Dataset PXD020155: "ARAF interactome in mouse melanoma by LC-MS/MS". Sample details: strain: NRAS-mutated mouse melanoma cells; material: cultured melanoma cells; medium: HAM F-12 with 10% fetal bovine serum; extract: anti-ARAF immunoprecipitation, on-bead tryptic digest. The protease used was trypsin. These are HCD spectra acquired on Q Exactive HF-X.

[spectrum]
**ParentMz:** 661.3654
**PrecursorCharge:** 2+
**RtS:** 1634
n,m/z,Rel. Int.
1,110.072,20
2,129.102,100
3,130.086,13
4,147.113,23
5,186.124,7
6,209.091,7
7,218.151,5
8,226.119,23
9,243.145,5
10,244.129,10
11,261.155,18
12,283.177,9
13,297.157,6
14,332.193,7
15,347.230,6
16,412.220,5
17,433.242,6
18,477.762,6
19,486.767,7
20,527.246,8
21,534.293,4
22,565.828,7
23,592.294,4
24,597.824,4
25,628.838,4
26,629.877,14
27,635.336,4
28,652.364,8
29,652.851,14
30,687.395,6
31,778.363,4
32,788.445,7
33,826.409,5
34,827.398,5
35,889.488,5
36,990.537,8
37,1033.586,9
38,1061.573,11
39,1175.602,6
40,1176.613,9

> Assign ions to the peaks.
y1 +K (147.11); y2 +N (261.16); y3 +A (332.19); y4 +T (433.24); y5 +T (534.29); y6 +T (635.34); b6 (687.40); b7 +T (788.45); b8 +T (889.49); b9 +T (990.54); b10 +A (1061.57); y1-NH3 (130.09); y2-H2O (243.15); y2-NH3 (244.13); b9-H2O++ (486.77); a2 (129.10); precursor-H2O++ (652.36); precursor-NH3++ (652.85)

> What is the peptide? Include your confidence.
  VGRFQVTTTANK - confident

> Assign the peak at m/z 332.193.
The signal at m/z 332.193 is annotated y3: the last 3 residues (ANK), charge 1+.

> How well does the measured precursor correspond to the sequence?
We calculate m/z 661.3648, so the error is +0.9 ppm.